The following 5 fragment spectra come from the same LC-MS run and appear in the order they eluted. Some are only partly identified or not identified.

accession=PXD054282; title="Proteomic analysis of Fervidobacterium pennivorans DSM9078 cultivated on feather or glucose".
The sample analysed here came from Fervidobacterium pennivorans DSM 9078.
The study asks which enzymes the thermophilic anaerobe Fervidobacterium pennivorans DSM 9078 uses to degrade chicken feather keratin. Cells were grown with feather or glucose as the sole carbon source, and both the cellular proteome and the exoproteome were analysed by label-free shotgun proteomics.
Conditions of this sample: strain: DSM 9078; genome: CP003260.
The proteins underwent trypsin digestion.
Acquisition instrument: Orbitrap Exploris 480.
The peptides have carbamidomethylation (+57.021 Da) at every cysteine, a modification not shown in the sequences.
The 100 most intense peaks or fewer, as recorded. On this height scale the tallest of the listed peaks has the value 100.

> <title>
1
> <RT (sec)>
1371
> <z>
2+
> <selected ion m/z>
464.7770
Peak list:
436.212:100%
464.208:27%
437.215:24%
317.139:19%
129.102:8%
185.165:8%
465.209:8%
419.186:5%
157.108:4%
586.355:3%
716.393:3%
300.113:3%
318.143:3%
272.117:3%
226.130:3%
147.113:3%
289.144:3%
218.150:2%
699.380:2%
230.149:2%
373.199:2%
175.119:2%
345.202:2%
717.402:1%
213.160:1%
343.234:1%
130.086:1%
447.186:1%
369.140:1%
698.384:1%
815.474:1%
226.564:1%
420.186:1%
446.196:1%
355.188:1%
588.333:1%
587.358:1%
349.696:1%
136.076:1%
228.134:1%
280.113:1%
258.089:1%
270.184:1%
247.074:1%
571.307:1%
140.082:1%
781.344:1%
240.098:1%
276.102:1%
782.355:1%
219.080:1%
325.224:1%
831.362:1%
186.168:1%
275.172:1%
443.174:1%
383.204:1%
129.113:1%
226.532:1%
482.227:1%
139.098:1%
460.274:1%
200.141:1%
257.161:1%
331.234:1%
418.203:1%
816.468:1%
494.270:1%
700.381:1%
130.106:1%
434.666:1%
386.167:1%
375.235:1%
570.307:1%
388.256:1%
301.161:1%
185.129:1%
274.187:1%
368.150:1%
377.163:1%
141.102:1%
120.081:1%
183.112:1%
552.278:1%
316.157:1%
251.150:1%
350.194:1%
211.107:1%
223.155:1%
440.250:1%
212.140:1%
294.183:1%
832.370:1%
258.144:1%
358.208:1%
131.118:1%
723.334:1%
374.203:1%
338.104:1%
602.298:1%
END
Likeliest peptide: LVQQELAK (fairly high)
Modifications: none; Elemental formula: C41H73N11O13; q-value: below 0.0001; Organism: Fervidobacterium pennivorans; Neutral mass: 927.539 Da; Cleavage: one end was not made by the enzyme
Explained peaks:
147.113: y(1)
218.150: y(2)
331.234: y(3)
460.274: y(4)
588.333: y(5)
716.393: y(6)
213.160: b(2)
129.102: y(1)-H2O
130.086: y(1)-NH3
200.141: y(2)-H2O
571.307: y(5)-NH3
698.384: y(6)-H2O
349.696: y(6)-H2O^2
185.165: a(2)
130.106: y(1)-H2O iso1
186.168: a(2) iso1
350.194: y(6)-H2O^2 iso1
717.402: y(6) iso1

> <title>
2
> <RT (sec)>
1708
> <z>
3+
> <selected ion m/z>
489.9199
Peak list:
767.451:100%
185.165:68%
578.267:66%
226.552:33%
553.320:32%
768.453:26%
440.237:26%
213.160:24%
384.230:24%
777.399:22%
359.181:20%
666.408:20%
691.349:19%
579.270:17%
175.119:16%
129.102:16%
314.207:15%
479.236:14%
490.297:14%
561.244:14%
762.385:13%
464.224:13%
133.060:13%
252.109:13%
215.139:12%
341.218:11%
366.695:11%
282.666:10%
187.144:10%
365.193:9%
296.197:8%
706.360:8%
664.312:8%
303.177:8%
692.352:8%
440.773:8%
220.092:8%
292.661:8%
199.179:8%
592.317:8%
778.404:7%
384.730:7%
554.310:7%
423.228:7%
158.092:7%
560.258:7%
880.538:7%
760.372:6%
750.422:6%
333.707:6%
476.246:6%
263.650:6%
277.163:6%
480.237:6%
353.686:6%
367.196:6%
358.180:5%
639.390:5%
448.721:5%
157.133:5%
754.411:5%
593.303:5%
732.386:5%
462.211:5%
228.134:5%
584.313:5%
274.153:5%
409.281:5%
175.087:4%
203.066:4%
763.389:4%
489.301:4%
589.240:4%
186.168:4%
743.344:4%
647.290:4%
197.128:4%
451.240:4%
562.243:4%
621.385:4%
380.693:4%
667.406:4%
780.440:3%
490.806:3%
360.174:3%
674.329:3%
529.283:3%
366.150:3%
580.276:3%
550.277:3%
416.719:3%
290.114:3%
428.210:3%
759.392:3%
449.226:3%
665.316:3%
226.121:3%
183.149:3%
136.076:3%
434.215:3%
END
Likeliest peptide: INHNINALNSW(ox)R (fairly high)
Modifications: oxidation on W11; Elemental formula: C63H98N22O19; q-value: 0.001; Organism: Fervidobacterium pennivorans; Neutral mass: 1466.738 Da
Explained peaks:
175.119: y(1)
464.224: y(3)
578.267: y(4)
691.349: y(5)
762.385: y(6)
228.134: b(2)
365.193: b(3)
479.236: b(4)
592.317: b(5)
706.360: b(6)
353.686: b(6)^2
777.399: b(7)
158.092: y(1)-NH3
359.181: y(2)-H2O
560.258: y(4)-H2O
561.244: y(4)-NH3
674.329: y(5)-NH3
462.211: b(4)-NH3
759.392: b(7)-H2O
760.372: b(7)-NH3
380.693: b(7)-NH3^2
451.240: a(4)
366.150: int(NHN)
480.237: b(4) iso1
562.243: y(4)-NH3 iso1
579.270: y(4) iso1
580.276: y(4) iso2
692.352: y(5) iso1
763.389: y(6) iso1
778.404: b(7) iso1

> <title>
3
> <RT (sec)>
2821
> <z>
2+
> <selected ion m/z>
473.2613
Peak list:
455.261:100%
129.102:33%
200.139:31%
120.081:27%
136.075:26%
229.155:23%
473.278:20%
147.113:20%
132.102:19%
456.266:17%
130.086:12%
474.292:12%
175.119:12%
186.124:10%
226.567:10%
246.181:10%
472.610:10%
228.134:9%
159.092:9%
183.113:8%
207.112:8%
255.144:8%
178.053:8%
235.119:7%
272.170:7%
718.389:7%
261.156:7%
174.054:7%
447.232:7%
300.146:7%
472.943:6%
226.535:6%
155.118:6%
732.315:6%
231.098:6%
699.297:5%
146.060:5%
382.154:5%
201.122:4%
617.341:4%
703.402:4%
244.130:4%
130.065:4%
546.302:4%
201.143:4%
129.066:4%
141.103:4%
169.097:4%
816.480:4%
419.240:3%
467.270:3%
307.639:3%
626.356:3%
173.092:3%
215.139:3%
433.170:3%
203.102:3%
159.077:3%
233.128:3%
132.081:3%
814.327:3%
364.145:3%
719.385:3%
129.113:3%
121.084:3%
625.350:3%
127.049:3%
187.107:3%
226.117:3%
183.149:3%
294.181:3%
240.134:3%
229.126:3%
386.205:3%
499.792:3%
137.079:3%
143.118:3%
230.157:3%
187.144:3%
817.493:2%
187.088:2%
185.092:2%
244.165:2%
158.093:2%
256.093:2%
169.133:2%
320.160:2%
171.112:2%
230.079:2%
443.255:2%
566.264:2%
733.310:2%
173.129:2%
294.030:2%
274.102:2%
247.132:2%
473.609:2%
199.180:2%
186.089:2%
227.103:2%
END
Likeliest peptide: NLTAVWNK (fairly high)
Modifications: none; Elemental formula: C43H68N12O12; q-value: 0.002; Organism: Fervidobacterium pennivorans; Neutral mass: 944.508 Da; Cleavage: one end was not made by the enzyme
Explained peaks:
147.113: y(1)
261.156: y(2)
447.232: y(3)
546.302: y(4)
617.341: y(5)
718.389: y(6)
228.134: b(2)
129.102: y(1)-H2O
130.086: y(1)-NH3
244.130: y(2)-NH3
200.139: a(2)
159.092: immonium W
201.143: a(2) iso1

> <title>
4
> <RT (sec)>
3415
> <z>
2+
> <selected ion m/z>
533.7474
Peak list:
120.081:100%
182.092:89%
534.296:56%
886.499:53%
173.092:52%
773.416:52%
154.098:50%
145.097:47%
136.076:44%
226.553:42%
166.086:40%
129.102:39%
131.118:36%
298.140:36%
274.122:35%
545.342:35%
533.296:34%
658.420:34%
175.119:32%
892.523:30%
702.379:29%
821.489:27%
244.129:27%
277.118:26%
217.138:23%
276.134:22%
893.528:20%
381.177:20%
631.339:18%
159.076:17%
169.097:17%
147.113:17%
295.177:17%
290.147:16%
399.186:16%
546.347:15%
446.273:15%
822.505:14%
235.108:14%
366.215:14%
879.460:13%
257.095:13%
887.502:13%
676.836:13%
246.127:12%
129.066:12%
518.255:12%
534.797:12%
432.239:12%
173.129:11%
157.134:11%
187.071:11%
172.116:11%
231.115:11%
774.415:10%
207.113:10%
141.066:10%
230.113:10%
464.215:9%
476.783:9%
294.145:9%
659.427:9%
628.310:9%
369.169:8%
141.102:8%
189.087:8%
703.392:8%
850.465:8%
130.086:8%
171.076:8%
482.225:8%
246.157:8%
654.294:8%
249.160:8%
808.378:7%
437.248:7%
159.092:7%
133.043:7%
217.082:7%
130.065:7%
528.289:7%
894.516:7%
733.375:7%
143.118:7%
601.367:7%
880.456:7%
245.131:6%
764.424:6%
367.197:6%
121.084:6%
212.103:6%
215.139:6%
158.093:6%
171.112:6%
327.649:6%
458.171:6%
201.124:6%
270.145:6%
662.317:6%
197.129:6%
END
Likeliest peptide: LCPAETTQF (low)
Neutral mass: 1065.480 Da
Explained peaks:
166.086: y(1)
294.145: y(2)
274.122: b(2)
276.134: y(2)-H2O
277.118: y(2)-NH3
654.294: b(6)-H2O
246.127: a(2)
120.081: immonium F
133.043: immonium C(cam)
121.084: immonium F iso1

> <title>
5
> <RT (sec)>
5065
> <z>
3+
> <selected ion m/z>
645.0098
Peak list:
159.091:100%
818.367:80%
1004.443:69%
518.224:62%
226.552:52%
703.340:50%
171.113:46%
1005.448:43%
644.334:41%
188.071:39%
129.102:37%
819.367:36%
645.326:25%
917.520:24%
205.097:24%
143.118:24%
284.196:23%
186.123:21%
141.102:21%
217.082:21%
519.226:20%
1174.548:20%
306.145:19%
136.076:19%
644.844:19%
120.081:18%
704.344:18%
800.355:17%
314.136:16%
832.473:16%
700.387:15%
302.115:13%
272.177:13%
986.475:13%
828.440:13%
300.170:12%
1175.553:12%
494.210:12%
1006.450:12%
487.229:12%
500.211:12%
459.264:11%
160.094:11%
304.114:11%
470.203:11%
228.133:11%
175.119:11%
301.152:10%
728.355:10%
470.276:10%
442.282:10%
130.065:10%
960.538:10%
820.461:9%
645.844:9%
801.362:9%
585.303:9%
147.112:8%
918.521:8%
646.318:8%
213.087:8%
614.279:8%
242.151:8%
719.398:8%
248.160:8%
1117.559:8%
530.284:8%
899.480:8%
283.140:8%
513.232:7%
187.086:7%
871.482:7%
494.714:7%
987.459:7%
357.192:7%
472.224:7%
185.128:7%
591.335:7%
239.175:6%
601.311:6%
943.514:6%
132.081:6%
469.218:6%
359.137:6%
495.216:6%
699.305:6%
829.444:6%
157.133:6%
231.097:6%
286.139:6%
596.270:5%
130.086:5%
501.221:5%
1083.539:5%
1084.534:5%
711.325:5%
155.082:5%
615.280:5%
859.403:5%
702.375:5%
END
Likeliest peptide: LNNVTGEMLQLQTEITK at M+1 (fairly high)
Modifications: none; Elemental formula: C82H142N22O29S; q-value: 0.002; Organism: Fervidobacterium pennivorans; Neutral mass: 1932.008 Da (M+1 peak)
Explained peaks:
147.112: y(1)
248.160: y(2)
591.335: y(5)
719.398: y(6)
832.473: y(7)
960.538: y(8)
228.133: b(2)
728.355: b(7)
859.403: b(8)
129.102: y(1)-H2O
130.086: y(1)-NH3
702.375: y(6)-NH3
943.514: y(8)-NH3
711.325: b(7)-NH3